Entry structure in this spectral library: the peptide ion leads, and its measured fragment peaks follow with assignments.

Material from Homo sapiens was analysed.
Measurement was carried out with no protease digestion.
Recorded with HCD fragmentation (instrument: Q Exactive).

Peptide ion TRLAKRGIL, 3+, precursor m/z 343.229
    129.102[142]
    132.102[478] [y1]
    133.086[38]
    143.063[53]
    143.117[34]
    187.107[36]
    197.013[87]
    207.645[30]
    227.024[53]
    238.028[39]
    241.129[90] [b2-NH3]
    242.011[54]
    245.034[49]
    258.156[80] [b2]
    275.524[68]
    284.524[34]
    290.199[704]
    293.674[33]
    297.076[32]
    305.534[60]
    313.218[64]
    325.059[45]
    327.894[624]
    328.553[45]
    337.560[31]
    363.740[62] [b6^2]
    371.240[84] [b3]
    378.253[127]
    383.737[44] [b7-NH3^2]
    392.251[328] [b7^2]
    401.256[71]
    412.782[50]
    426.282[159]
    434.795[999]
    440.280[35] [b8-NH3^2]
    442.277[32] [b4]
    448.793[323] [b8^2]
    455.306[38] [y8-NH3^2]
    457.798[411]
    586.402[73] [y5]
ID confidence: confident

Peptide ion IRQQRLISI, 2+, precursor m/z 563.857
    120.081[46]
    129.102[114]
    132.102[49] [y1]
    136.075[40]
    147.112[25]
    173.128[35]
    201.123[36] [y2-H2O]
    219.134[128] [y2]
    253.166[77] [b2-NH3]
    270.193[35] [b2]
    333.196[89] [b5-NH3^2]
    341.709[64] [b5^2]
    375.740[41]
    376.265[34]
    378.270[27]
    389.737[79] [b6-NH3^2]
    394.274[87]
    396.280[75]
    398.251[28] [b3]
    432.282[25]
    440.795[28]
    454.792[43] [b7^2]
    489.796[22] [b8-NH3^2]
    498.309[60] [b8^2]
    498.803[37] [y8-NH3^2]
    507.314[999] [y8^2]
    545.329[29]
    554.851[47] [parent-H2O^2]
    555.347[53] [parent-NH3^2]
    665.384[59] [b5-NH3]
    694.367[21]
    708.359[23]
    729.463[28] [y6]
    778.468[131] [b6-NH3]
    857.520[113] [y7]
    863.561[25]
    891.551[96] [b7-NH3]
    941.497[23]
    978.583[25] [b8-NH3]
    996.594[39] [y8-NH3]
ID confidence: confident

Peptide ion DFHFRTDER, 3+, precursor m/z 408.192
    129.102[93]
    136.075[74]
    166.086[209]
    175.086[128]
    175.119[267] [y1]
    217.097[79]
    235.107[842] [a2]
    257.140[58] [FH-CO internal]
    285.134[133] [FH internal]
    304.161[929] [y2]
    320.826[995] [y7^3]
    324.154[48]
    329.159[107]
    338.672[71] [y5^2]
    343.516[60]
    369.849[250] [y8^3]
    373.178[76]
    381.849[113]
    382.150[54] [b3-H2O]
    396.844[46]
    400.161[67] [b3]
    402.187[88] [parent-H2O^3]
    412.206[763] [y6^2]
    417.198[54]
    428.711[63]
    457.259[76]
    458.230[57]
    460.706[49]
    463.221[85]
    472.225[238] [y7-NH3^2]
    480.736[999] [y7^2]
    489.766[68]
    514.772[230]
    520.249[200] [FRTD internal]
    528.767[123]
    554.269[61] [y8^2]
    559.262[113]
    657.310[357]
    804.371[58] [b6]
    806.379[50] [y6-NH3]
ID confidence: confident

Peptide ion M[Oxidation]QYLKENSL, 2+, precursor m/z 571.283
    120.081[237]
    129.102[746]
    132.102[445] [y1]
    136.076[539] [imm(Y)]
    141.102[136]
    165.069[999]
    169.097[99]
    173.129[112]
    201.123[117] [y2-H2O]
    212.103[213] [b2-CH4SO]
    219.134[365] [y2]
    259.075[204] [b2-NH3]
    276.101[684] [b2]
    285.087[105]
    375.167[97] [b3-CH4SO]
    404.258[224]
    439.164[432] [b3]
    470.705[97]
    505.733[103] [b8^2]
    530.768[157]
    534.292[124] [YLKE internal]
    536.234[289]
    539.279[324] [parent-CH4SO^2]
    543.351[141]
    549.803[116]
    552.249[144] [b4]
    553.764[152]
    573.287[116] [y5-NH3]
    590.314[437] [y5]
    686.372[140] [y6-NH3]
    703.398[440] [y6]
    735.369[156]
    809.387[98] [b6]
    827.338[245]
    849.437[205] [y7-NH3]
    866.462[644] [y7]
    923.430[137] [b7]
    974.407[280]
    977.493[257] [y8-NH3]
    1004.508[132]
ID confidence: confident